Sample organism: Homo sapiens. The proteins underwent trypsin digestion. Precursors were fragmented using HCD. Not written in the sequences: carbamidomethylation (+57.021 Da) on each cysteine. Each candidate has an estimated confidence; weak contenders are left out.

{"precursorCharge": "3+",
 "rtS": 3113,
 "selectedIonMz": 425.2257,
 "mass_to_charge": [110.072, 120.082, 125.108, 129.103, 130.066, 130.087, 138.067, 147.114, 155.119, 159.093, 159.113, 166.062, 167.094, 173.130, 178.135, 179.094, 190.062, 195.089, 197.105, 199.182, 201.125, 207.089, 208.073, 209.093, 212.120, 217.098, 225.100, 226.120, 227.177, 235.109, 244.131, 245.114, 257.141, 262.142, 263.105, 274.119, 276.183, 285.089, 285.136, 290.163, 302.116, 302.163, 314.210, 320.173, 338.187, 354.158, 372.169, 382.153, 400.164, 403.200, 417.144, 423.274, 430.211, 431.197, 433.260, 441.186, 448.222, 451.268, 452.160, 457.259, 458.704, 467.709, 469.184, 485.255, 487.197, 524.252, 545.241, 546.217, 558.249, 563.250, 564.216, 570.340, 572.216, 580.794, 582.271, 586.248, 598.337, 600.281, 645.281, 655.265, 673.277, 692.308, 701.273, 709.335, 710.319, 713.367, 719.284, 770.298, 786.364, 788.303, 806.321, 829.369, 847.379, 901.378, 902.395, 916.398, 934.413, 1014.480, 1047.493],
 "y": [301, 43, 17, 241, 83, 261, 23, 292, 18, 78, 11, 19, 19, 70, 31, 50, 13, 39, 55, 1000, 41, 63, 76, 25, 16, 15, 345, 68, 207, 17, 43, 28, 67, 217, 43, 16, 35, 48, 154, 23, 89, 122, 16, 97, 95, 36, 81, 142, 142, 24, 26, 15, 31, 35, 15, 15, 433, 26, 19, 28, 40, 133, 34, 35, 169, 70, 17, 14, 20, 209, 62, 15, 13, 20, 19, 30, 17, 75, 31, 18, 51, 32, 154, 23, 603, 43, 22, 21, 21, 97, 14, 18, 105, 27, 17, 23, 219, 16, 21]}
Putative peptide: ILLSHFN(+0.98)WDK 99%
PTMs: deamidation on N7 | Formula: C61H88N14O16 | Share of listed intensity explained: 79% | Bond coverage: 9 of 9 | Protein: E3 ubiquitin-protein ligase ARIH1 (ARIH1, Q9Y4X5) | Taxon: Homo sapiens | Measured neutral mass: 1272.655 Da | Order not fixed by the main ion series: none
Assignments:
m/z 147.114: y1+
m/z 262.142: y2+
m/z 448.222: y3+
m/z 563.250: y4+
m/z 710.319: y5+
m/z 847.379: y6+
m/z 934.413: y7+
m/z 467.709: y7++
m/z 1047.493: y8+
m/z 524.252: y8++
m/z 580.794: y9++
m/z 227.177: b2+
m/z 129.103: y1-H2O+
m/z 130.087: y1-NH3+
m/z 244.131: y2-H2O+
m/z 245.114: y2-NH3+
m/z 430.211: y3-H2O+
m/z 431.197: y3-NH3+
m/z 545.241: y4-H2O+
m/z 546.217: y4-NH3+
m/z 692.308: y5-H2O+
m/z 829.369: y6-H2O+
m/z 916.398: y7-H2O+
m/z 458.704: y7-H2O++
m/z 199.182: a2+
m/z 173.130: int LS-CO
m/z 197.105: int SH-CO
m/z 201.125: int LS
m/z 207.089: int SH-H2O
m/z 225.100: int SH
m/z 235.109: int FN(+0.98)-CO
m/z 257.141: int HF-CO
m/z 263.105: int FN(+0.98)
m/z 274.119: int N(+0.98)W-CO
m/z 285.136: int HF
m/z 302.116: int N(+0.98)W
m/z 314.210: int LLS
m/z 320.173: int LSH-H2O
m/z 338.187: int LSH
m/z 354.158: int SHF-H2O
m/z 372.169: int SHF
m/z 400.164: int HFN(+0.98)
m/z 417.144: int N(+0.98)WD
m/z 451.268: int LLSH
m/z 485.255: int LSHF
m/z 487.197: int SHFN(+0.98)
m/z 564.216: int FN(+0.98)WD
m/z 586.248: int HFN(+0.98)W
m/z 110.072: imm(H)
m/z 120.082: imm(F)
m/z 159.093: imm(W)